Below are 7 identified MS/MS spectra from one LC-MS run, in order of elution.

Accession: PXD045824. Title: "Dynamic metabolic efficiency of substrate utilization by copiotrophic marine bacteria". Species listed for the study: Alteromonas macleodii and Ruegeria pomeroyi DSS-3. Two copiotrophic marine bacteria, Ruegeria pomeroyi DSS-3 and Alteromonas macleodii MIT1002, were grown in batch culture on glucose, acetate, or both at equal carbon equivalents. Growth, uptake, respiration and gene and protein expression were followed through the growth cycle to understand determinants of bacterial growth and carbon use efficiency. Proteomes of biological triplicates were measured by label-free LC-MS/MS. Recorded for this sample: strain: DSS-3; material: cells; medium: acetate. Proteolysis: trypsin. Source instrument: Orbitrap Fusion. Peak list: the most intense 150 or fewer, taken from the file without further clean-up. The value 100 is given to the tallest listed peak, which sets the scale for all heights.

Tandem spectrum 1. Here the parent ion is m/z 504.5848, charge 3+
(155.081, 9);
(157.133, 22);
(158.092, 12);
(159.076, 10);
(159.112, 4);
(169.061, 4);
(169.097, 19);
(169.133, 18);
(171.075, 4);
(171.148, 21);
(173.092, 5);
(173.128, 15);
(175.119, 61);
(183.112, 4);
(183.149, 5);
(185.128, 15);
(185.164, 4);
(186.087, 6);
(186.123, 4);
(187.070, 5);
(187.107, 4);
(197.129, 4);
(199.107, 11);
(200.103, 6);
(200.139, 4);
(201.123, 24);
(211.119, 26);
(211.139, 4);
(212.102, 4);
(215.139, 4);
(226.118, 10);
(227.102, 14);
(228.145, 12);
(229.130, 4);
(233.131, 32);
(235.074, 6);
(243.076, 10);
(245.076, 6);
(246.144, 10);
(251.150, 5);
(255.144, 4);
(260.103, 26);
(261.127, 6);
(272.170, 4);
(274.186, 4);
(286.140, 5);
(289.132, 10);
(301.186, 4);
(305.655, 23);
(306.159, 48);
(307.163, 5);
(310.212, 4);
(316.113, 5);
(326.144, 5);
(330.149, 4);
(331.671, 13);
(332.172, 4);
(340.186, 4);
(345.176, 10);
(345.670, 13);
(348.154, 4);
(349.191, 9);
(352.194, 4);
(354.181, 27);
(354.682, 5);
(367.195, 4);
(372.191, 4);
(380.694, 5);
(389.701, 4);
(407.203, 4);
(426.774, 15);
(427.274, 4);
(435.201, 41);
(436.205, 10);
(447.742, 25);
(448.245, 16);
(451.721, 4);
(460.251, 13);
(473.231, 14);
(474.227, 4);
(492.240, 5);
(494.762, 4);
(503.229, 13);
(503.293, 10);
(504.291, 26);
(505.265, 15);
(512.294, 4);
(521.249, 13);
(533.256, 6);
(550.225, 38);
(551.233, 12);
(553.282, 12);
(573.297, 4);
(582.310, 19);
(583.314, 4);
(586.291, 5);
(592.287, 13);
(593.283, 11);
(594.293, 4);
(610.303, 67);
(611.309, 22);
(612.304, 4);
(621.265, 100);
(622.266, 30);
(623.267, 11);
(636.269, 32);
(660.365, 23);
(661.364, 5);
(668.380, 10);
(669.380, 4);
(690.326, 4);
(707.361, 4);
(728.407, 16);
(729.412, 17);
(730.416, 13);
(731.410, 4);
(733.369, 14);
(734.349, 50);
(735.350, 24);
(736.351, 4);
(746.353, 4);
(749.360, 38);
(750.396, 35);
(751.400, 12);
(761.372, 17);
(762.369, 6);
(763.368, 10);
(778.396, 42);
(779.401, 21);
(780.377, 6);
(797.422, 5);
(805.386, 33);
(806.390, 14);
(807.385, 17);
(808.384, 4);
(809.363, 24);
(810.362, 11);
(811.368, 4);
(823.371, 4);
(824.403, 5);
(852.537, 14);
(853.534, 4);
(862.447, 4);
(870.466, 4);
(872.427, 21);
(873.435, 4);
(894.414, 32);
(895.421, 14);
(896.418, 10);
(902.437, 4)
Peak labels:
PG internal	155.08
AL-CO internal	157.13
y1-NH3	158.09
AD-CO internal	159.08
PA internal	169.10
y1	175.12
AL internal	185.13
AD internal	187.07
b2-NH3	211.12
PGG internal	212.10
GPA internal	226.12
b2	228.15
DE internal	245.08
y2-NH3	289.13
b7++	305.66
y2	306.16
y2 isotope	307.16
ADE internal	316.11
PGGN internal	326.14
b8-H2O++	345.18
b8-NH3++	345.67
b8++	354.18
b8++ isotope	354.68
b9-H2O++	380.69
b9++	389.70
y3	435.20
y3 isotope	436.21
y8++	451.72
y4	550.23
y4 isotope	551.23
b6	553.28
a7	582.31
a7 isotope	583.31
b7-NH3	593.28
b7	610.30
b7 isotope	611.31
y5	621.27
y5 isotope	622.27
y5 2nd isotope	623.27
b8-NH3	690.33
b8	707.36
y6	734.35
y6 isotope	735.35
y6 2nd isotope	736.35
a9	750.40
a9 isotope	751.40
b9-NH3	761.37
b9-NH3 isotope	762.37
b9	778.40
b9 isotope	779.40
y7	805.39
y7 isotope	806.39
y8	902.44
Interpretation: ARPGGNGPALADEMR
Confidence: very strong
Precursor error: +1.0 ppm
Matched intensity: 52%
From protein: Transcriptional regulator, TetR family (SPO3299, Q5LNB3)
Residues: 74-88

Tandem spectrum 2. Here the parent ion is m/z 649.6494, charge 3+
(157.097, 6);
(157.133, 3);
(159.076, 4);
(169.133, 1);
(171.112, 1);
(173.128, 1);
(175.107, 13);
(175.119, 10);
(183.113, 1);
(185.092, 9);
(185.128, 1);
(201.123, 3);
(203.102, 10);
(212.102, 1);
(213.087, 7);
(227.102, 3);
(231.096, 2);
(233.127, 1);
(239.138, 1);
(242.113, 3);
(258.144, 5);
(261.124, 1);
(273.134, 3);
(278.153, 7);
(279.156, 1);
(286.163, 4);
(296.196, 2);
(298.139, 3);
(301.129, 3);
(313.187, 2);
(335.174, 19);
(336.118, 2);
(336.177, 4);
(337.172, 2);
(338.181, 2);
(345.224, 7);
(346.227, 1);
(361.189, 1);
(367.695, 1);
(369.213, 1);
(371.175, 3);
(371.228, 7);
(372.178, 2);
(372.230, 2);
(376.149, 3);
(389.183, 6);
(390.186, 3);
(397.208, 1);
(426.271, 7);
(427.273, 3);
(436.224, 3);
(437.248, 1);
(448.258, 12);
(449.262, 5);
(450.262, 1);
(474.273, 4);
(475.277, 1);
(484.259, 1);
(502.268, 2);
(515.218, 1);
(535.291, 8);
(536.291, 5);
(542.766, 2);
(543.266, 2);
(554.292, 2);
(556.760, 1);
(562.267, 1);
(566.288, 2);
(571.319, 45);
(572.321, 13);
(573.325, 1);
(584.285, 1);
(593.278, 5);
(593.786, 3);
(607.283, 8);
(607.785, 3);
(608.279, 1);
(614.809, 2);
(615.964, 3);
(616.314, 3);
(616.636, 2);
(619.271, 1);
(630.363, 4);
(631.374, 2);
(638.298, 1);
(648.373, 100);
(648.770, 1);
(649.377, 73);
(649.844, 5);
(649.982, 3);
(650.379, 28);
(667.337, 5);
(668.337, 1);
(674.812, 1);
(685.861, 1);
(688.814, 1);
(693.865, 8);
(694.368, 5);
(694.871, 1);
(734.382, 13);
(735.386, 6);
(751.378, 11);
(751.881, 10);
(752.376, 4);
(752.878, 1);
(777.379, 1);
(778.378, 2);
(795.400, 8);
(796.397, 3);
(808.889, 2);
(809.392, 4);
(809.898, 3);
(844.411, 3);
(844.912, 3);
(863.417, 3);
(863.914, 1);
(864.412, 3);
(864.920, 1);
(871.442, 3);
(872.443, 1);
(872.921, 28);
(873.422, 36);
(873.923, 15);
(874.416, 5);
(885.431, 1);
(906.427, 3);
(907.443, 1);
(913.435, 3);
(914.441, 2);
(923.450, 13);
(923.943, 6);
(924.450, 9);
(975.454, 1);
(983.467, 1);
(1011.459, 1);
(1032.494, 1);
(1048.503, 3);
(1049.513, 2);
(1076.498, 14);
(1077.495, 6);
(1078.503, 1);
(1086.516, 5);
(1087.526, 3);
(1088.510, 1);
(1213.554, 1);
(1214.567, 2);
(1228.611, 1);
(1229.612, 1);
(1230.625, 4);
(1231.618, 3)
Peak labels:
TG internal	159.08
AV internal	171.11
a2	175.11
y1	175.12
b2-H2O	185.09
b2	203.10
PE internal	227.10
YP-CO internal	233.13
b3-H2O	242.11
YP internal	261.12
YH-CO internal	273.13
y5++	286.16
PEA internal	298.14
YH internal	301.13
y3	345.22
y3 isotope	346.23
y6++	367.70
PEAV internal	397.21
y7++	436.22
y5-NH3	554.29
y5	571.32
y5 isotope	572.32
y5 2nd isotope	573.33
b11++	607.28
b11++ isotope	607.79
y16+++	615.96
b12++	688.81
y11++	693.87
y11++ isotope	694.37
y11++ 2nd isotope	694.87
y6	734.38
y6 isotope	735.39
y12++	751.38
y12++ isotope	751.88
y12++ 2nd isotope	752.38
y12++ 3rd isotope	752.88
y13++	808.89
y13++ isotope	809.39
y13++ 2nd isotope	809.90
y14++	844.41
y14++ isotope	844.91
y7	871.44
y7 isotope	872.44
y15++	872.92
y15++ isotope	873.42
y15++ 2nd isotope	873.92
b9	913.44
b9 isotope	914.44
y16++	923.45
a10	1048.50
a10 isotope	1049.51
b10	1076.50
b10 isotope	1077.50
b10 2nd isotope	1078.50
b11	1213.55
y10	1230.63
y10 isotope	1231.62
Interpretation: TTGADDRPVYHYPEAVR
Confidence: very strong
Precursor error: -1.0 ppm
Matched intensity: 44%
From protein: Leucine--tRNA ligase (leuS, Q5LMY0)
Residues: 586-602
Likely co-fragmented peptide: DPYQQTEVYR (2+, m/z 649.80): b2 213.09, y2 338.18, b3 376.15, y3 437.25, y5 667.34, y6 795.40, y8 1086.52

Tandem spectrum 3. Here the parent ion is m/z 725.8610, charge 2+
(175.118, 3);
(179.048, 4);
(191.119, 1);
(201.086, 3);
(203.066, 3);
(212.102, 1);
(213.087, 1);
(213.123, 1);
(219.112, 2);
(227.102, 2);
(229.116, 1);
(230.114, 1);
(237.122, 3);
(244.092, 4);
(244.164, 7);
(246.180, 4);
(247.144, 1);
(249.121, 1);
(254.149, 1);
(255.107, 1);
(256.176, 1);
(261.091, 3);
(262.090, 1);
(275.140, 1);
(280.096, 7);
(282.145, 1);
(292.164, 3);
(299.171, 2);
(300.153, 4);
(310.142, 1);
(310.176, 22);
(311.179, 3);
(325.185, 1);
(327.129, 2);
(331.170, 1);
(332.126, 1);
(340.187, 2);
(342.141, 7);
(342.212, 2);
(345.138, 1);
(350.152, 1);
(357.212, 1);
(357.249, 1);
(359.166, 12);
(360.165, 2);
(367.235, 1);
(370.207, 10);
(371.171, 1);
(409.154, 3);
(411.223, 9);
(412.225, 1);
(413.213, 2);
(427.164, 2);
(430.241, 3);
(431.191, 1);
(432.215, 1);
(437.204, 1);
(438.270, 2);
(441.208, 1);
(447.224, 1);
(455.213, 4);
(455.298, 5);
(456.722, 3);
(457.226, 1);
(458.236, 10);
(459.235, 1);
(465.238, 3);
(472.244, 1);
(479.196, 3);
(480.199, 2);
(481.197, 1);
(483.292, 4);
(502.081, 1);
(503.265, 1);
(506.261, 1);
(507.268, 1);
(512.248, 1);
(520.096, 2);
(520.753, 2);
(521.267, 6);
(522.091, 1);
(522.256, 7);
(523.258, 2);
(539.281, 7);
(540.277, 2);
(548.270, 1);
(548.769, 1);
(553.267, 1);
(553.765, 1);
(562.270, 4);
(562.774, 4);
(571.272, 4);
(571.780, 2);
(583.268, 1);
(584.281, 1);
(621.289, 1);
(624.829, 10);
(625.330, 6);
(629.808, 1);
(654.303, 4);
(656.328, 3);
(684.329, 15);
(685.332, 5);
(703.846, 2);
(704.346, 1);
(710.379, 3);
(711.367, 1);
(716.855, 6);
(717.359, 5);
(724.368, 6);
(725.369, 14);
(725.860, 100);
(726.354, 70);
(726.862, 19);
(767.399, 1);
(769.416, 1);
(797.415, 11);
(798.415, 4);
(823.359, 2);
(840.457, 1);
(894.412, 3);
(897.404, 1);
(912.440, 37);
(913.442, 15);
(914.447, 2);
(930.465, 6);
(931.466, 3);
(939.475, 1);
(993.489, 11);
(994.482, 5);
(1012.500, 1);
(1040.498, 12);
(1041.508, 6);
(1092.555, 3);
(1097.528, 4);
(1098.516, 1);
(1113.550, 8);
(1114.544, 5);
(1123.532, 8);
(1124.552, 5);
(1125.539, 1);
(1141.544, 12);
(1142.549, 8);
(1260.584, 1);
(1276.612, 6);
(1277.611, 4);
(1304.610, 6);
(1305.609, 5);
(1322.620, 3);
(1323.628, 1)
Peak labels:
b2	203.07
QT-H2O internal	212.10
PE internal	227.10
ID internal	229.12
QT internal	230.11
DQ internal	244.09
RV internal	256.18
y2-H2O	292.16
y2	310.18
y2 isotope	311.18
DQT-H2O internal	327.13
a3	331.17
PEI internal	340.19
b3-NH3	342.14
DQT internal	345.14
b3	359.17
y3	411.22
y3 isotope	412.23
a4	430.24
b4-NH3	441.21
PEID internal	455.21
b8++	456.72
b8++ isotope	457.23
b4	458.24
b4 isotope	459.24
b9++	520.75
y4-H2O	521.27
y4-NH3	522.26
y4-NH3 isotope	523.26
y4	539.28
b10-H2O++	562.27
b10-H2O++ isotope	562.77
b10++	571.27
PEIDQ internal	583.27
y10++	624.83
y10++ isotope	625.33
y5	654.30
b6	684.33
b6 isotope	685.33
prec-H2O++	716.86
prec-H2O++ isotope	717.36
prec++	725.86
y6	767.40
a7	769.42
b7	797.42
b7 isotope	798.42
b8	912.44
b8 isotope	913.44
b8 2nd isotope	914.45
y8	993.49
a9	1012.50
b9	1040.50
b9 isotope	1041.51
y9	1092.56
a10	1113.55
a10 isotope	1114.54
b10-H2O	1123.53
b10	1141.54
b10 isotope	1142.55
a11	1276.61
a11 isotope	1277.61
b11	1304.61
b11 isotope	1305.61
Interpretation: SDRVPEIDQTYK
Confidence: very strong
Precursor error: -1.7 ppm
Matched intensity: 62%
From protein: Cobaltochelatase subunit CobS (SPO2853, Q5LPJ5)
Residues: 37-48

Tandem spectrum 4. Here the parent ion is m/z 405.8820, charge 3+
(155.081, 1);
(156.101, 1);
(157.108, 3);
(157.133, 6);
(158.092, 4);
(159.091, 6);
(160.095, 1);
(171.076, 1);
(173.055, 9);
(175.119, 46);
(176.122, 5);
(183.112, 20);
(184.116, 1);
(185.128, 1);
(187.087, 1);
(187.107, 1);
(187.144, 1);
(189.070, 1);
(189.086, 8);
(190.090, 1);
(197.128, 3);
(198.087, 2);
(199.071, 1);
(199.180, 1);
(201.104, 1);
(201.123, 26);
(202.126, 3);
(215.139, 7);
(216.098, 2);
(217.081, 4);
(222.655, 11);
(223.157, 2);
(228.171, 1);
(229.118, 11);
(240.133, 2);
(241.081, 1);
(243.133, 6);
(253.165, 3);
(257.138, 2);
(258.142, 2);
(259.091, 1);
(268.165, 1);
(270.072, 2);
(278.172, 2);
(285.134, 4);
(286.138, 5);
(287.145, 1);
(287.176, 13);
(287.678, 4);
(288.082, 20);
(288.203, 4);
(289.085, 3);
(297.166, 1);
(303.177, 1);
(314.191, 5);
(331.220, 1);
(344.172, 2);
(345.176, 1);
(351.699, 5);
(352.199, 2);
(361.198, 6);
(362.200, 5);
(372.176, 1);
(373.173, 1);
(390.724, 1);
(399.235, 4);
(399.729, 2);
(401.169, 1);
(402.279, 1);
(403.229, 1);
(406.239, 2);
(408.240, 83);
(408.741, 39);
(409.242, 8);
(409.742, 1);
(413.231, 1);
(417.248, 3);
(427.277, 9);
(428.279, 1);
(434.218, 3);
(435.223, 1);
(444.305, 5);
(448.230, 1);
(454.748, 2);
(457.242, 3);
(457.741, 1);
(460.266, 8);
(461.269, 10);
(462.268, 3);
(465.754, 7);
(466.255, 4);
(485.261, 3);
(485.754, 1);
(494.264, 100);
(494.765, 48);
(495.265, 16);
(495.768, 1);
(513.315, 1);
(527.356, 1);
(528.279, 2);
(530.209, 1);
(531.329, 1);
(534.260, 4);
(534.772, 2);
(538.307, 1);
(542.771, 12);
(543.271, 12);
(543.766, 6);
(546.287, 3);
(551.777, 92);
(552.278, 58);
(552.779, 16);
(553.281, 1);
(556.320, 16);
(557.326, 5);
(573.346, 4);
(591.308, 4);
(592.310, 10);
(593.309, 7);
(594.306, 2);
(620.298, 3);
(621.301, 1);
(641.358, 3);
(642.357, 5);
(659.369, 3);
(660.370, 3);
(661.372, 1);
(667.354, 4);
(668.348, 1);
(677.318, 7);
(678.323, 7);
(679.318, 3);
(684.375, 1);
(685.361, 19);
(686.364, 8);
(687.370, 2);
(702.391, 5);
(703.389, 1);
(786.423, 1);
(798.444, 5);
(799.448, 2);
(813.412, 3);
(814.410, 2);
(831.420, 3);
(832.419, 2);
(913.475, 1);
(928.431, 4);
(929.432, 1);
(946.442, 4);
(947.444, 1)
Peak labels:
y1-H2O	157.11
y1-NH3	158.09
DG internal	173.06
y1	175.12
y1 isotope	176.12
a2	201.12
a2 isotope	202.13
LE-CO internal	215.14
y3++	222.66
y3++ isotope	223.16
b2	229.12
EE-H2O internal	241.08
LE internal	243.13
EE internal	259.09
y4-H2O++	278.17
b3	286.14
y4++	287.18
y4++ isotope	287.68
DGD internal	288.08
DGD internal isotope	289.09
y2-NH3	314.19
y2	331.22
y5++	351.70
y5++ isotope	352.20
LEE internal	372.18
a4	373.17
y6-H2O++	399.24
y6-NH3++	399.73
b4	401.17
y6++	408.24
y6++ isotope	408.74
y6++ 2nd isotope	409.24
y6++ 3rd isotope	409.74
y3-NH3	427.28
y3-NH3 isotope	428.28
y3	444.31
y7-NH3++	457.24
y7-NH3++ isotope	457.74
y7++	465.75
y7++ isotope	466.26
y8-H2O++	485.26
y8-NH3++	485.75
y8++	494.26
y8++ isotope	494.77
y8++ 2nd isotope	495.27
y8++ 3rd isotope	495.77
EELR internal	528.28
y9-H2O++	542.77
y9-H2O++ isotope	543.27
y9++	551.78
y9++ isotope	552.28
y9++ 2nd isotope	552.78
y9++ 3rd isotope	553.28
y4-NH3	556.32
y4-NH3 isotope	557.33
y4	573.35
y5-H2O	684.38
y5-NH3	685.36
y5-NH3 isotope	686.36
y5-NH3 2nd isotope	687.37
y5	702.39
y5 isotope	703.39
y6-NH3	798.44
y6-NH3 isotope	799.45
y7-NH3	913.48
Interpretation: LDGDLEELRR
Confidence: very strong
Precursor error: -1.1 ppm
Matched intensity: 76%
From protein: Transcriptional regulator, AraC family (SPO1941, Q5LS29)
Residues: 65-74

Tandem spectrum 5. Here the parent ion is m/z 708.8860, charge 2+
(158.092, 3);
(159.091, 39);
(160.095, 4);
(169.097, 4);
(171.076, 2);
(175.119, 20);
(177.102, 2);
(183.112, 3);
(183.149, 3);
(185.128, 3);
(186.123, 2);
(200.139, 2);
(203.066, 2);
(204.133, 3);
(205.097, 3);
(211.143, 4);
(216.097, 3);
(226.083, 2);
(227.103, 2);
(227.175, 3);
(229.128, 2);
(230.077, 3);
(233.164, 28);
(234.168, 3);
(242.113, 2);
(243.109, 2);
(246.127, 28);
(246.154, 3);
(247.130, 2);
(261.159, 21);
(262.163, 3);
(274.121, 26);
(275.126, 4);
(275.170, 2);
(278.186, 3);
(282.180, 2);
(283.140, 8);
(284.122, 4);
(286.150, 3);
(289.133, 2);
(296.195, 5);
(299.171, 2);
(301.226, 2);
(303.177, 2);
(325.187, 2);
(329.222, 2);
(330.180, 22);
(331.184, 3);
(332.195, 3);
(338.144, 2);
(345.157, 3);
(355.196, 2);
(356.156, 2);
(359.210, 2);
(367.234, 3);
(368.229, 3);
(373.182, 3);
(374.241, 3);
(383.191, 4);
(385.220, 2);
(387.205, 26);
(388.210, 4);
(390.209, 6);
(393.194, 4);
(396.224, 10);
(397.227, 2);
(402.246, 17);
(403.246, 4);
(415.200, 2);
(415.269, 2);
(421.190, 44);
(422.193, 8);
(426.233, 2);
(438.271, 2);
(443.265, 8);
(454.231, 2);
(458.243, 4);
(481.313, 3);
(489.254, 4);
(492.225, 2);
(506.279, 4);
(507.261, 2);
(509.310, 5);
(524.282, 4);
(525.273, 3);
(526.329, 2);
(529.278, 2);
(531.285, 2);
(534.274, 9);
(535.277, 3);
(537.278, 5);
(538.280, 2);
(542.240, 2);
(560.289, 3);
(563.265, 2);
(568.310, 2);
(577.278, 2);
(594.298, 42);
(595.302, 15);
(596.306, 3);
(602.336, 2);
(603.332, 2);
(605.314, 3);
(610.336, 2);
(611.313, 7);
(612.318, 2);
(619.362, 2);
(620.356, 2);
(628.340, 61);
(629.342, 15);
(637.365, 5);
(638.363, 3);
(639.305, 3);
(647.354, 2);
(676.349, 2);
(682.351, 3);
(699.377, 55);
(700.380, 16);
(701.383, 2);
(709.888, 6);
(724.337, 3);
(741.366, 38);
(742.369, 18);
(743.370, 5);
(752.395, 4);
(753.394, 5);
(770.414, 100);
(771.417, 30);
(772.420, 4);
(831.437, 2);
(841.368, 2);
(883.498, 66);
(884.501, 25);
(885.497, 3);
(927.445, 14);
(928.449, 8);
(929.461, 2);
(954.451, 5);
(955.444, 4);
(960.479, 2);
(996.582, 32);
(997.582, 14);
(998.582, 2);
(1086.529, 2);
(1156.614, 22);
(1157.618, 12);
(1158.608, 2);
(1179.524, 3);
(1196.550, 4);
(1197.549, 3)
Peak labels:
y1-NH3	158.09
AP internal	169.10
y1	175.12
LA internal	185.13
PE internal	227.10
LL internal	227.18
y2-NH3	229.13
a2	233.16
a2 isotope	234.17
LC(+57.02)-CO internal	246.13
y2	246.15
LC(+57.02)-CO internal isotope	247.13
b2	261.16
b2 isotope	262.16
LC(+57.02) internal	274.12
LC(+57.02) internal isotope	275.13
PEG internal	284.12
PEGV internal	383.19
y4-NH3	385.22
LC(+57.02)L internal	387.21
LC(+57.02)L internal isotope	388.21
a3	393.19
y4	402.25
y4 isotope	403.25
b3	421.19
b3 isotope	422.19
PEGVA internal	454.23
C(+57.02)LLA internal	458.24
a4	506.28
y5	531.29
b4	534.27
b4 isotope	535.28
y6-NH3	611.31
y6-NH3 isotope	612.32
a5	619.36
y6	628.34
y6 isotope	629.34
b5	647.35
y7-NH3	682.35
y7	699.38
y7 isotope	700.38
y7 2nd isotope	701.38
y8-NH3	753.39
y8	770.41
y8 isotope	771.42
y8 2nd isotope	772.42
y9	883.50
y9 isotope	884.50
y9 2nd isotope	885.50
y10	996.58
y10 isotope	997.58
y10 2nd isotope	998.58
y11	1156.61
y11 isotope	1157.62
Interpretation: FLC(+57.02)LLAAPEGVAR
Confidence: very strong
Precursor error: -1.5 ppm
Matched intensity: 63%
From protein: Uracil phosphoribosyltransferase (upp, Q5LPC2)
Residues: 158-170
Likely co-fragmented peptide: IPANLQDSDNQWFGFSQR (3+, m/z 708.34): b2 211.14, b3 282.18, y2 303.18, y3 390.21, b4 396.22, b5 509.31, y4 537.28, y5 594.30, b6 637.37, y6 741.37, b7 752.40, y7 927.45, b9 954.45, b11 1196.55

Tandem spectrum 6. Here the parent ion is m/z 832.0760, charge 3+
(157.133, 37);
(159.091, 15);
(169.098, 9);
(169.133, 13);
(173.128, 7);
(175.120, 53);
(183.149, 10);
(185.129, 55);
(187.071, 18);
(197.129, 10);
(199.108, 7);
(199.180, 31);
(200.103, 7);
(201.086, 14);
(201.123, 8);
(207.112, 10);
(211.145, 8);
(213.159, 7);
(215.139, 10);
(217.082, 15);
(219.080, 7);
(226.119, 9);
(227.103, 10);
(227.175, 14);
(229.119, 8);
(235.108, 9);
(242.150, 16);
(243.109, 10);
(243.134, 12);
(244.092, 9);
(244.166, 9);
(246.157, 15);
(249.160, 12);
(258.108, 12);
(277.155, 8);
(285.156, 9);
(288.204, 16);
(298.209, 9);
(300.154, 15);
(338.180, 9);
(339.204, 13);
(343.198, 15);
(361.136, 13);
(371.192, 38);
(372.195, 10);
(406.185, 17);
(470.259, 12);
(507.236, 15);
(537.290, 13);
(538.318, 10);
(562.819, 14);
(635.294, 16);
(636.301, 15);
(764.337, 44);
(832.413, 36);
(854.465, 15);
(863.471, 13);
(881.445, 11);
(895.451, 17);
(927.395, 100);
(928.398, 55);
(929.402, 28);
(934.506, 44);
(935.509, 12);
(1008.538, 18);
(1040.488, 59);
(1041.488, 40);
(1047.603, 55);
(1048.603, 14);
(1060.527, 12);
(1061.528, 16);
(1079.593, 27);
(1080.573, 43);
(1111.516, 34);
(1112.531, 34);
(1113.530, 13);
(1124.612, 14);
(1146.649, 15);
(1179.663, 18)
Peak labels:
y1	175.12
a2	199.18
b2	227.18
DGA internal	244.09
y2	246.16
b3	298.21
ALAS internal	343.20
y3	406.19
y4	507.24
y5	635.29
y6	764.34
b9	854.47
y7	927.40
y7 isotope	928.40
y7 2nd isotope	929.40
y8	1040.49
y8 isotope	1041.49
y9	1111.52
Interpretation: LLAEDGALASEEALAIYEQTC(+57.02)AR
Confidence: very strong
Precursor error: +0.2 ppm
Matched intensity: 37%
From protein: 2-oxoglutarate dehydrogenase E1 component (SPO0585, Q5LVW0)
Residues: 325-347
Likely co-fragmented peptide: LAGEIVALFDSNALTK (2+, m/z 831.46): b2 185.13, b3 242.15, b4 371.19, y8 895.45, y9 1008.54

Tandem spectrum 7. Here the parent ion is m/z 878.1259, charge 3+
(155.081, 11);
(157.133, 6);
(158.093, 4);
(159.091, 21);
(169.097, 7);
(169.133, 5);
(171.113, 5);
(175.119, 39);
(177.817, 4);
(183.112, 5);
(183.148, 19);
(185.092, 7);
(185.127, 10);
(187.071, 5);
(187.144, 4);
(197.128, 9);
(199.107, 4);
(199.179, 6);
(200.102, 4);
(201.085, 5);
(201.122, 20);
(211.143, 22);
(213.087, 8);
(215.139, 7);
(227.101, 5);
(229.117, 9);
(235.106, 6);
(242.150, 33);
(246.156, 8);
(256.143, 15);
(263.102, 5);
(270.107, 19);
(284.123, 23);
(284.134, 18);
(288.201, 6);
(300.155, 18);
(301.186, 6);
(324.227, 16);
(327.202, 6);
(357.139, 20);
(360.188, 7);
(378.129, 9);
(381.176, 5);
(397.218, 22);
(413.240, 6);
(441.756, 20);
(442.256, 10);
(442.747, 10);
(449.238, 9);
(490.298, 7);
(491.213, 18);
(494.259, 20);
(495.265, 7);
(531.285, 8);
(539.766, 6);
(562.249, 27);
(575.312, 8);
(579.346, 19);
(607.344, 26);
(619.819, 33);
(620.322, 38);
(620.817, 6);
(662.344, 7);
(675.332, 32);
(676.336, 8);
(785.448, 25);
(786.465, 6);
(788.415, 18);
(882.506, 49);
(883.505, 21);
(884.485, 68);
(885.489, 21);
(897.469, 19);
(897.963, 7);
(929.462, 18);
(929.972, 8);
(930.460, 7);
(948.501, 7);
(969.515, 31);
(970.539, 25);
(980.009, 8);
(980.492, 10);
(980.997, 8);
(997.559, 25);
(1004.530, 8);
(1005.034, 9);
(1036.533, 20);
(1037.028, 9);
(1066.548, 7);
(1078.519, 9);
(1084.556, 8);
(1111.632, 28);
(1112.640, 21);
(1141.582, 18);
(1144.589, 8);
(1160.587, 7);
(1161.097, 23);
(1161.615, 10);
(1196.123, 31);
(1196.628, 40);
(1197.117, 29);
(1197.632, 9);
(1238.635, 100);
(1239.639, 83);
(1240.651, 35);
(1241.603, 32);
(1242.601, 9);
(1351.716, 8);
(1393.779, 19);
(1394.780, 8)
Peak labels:
y1-NH3	158.09
y1	175.12
a2	201.12
b2	229.12
y2	246.16
PGD internal	270.11
PDA internal	284.12
DLA internal	300.16
PIL internal	324.23
PGDS internal	357.14
DFD internal	378.13
PDAP internal	381.18
DLAL internal	413.24
y8++	441.76
y8++ isotope	442.26
b4	491.21
PDAPI internal	494.26
PDAPI internal isotope	495.27
y5	575.31
PDAPIL internal	607.34
y12++	619.82
y12++ isotope	620.32
b6	675.33
b6 isotope	676.34
y7	785.45
b7	788.42
y8	882.51
y8 isotope	883.51
y10-H2O	1066.55
y10	1084.56
y11	1141.58
y12	1238.64
y12 isotope	1239.64
y12 2nd isotope	1240.65
y13	1351.72
Interpretation: IDFDLALPDAPILPGDSPPLSIEAR
Confidence: strong
Precursor error: -9.0 ppm
Matched intensity: 44%
From protein: PAN domain protein (SPO0133, Q5LWT4)
Residues: 699-723
Likely co-fragmented peptide: HAAPALTDLMGYPWILPPAETTLR (3+, m/z 878.80): y2 288.20, y4 490.30, y8 884.49, y9 997.56, y12 1393.78